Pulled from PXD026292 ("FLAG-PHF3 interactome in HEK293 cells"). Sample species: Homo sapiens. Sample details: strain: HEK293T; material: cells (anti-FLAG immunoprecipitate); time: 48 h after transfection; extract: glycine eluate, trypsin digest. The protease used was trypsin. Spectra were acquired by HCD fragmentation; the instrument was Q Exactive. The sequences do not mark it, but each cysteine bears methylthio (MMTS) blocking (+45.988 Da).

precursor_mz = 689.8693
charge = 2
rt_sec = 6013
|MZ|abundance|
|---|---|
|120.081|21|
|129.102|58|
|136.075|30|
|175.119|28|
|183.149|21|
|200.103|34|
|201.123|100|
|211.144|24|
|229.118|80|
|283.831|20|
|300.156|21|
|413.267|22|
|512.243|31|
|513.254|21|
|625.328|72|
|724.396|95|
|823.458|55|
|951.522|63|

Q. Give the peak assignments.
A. y1 +R 175.119, y4 +SSY 512.243, y5 +L 625.328, y6 +V 724.396, y7 +V 823.458, y8 +Q 951.522, b2 +DL 229.118, b3 +A 300.156, a2 201.123, int. AQ 200.103, Y immonium 136.075

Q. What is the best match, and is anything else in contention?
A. {"DLAQQVVLSSYR": "99%"}